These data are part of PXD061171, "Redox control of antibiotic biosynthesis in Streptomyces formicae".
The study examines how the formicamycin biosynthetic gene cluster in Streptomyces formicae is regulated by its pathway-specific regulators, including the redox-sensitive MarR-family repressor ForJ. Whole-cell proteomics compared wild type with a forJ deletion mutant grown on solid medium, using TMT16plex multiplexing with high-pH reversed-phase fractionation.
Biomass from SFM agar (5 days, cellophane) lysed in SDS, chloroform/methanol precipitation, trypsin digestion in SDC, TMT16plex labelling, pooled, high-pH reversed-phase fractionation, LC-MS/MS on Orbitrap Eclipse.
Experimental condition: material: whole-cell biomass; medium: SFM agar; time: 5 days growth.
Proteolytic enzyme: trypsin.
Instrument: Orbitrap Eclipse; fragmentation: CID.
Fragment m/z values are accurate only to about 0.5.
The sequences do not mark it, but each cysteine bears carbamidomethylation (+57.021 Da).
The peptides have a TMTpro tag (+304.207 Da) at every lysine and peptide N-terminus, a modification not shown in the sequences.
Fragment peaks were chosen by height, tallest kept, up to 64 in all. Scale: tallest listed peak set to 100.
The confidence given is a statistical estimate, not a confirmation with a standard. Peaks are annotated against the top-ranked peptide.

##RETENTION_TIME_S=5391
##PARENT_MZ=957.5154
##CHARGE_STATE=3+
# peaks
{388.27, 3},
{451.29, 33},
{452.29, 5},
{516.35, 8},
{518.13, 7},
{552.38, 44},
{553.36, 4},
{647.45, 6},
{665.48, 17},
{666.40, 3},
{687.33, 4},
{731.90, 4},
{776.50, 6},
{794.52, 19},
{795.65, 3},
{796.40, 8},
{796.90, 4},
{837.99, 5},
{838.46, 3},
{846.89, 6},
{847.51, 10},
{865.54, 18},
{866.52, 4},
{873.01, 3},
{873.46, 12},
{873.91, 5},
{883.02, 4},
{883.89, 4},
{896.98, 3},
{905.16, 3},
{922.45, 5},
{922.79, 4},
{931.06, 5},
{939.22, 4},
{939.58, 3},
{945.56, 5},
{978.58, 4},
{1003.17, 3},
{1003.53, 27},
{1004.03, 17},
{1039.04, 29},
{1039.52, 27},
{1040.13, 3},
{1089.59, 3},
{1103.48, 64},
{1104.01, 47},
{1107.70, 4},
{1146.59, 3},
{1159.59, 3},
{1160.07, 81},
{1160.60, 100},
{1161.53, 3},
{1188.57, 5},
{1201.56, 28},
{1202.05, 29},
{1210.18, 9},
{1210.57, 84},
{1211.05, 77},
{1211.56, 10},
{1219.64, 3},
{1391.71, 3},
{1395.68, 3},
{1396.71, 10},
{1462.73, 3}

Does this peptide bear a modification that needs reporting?
No.

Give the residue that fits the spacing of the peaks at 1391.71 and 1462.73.
The gap equals 71.02 and corresponds to alanine (A), which has a residue mass of 71.04.

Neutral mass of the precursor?
2869.524 Da, calculated as (m/z − 1.00728) × 3.

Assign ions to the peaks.
451.29 y1 | 552.38 y2 | 665.48 y3 | 794.52 y4 | 865.54 y5 | 978.58 y6 | 1107.70 y7 | 1219.64 b8 | 1391.71 b10 | 1462.73 b11 | 796.40 b12++ | 846.89 b13++ | 1003.53 b16++ | 1039.04 b17++ | 1103.48 b18++ | 1160.07 b19++ | 1210.57 b20++ | 647.45 y3-H2O | 873.46 b14-H2O++ or b5-NH3 | 1201.56 b8-H2O or b20-H2O++ | 452.29 y1 M+1 | 553.36 y2 M+1 | 666.40 y3 M+1 | 795.65 y4 M+1 | 866.52 y5 M+1

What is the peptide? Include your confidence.
HVADYTDLTAAETAELAELTK, probability 0.99

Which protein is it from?
HIT family protein (KY5_1316c, A0A291Q4D8), residues 91 to 111.

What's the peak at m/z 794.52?
m/z 794.52 = y4; the last 4 residues (ELTK), charge 1+.

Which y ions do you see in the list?
y1, y2, y3, y4, y5, y6 and y7.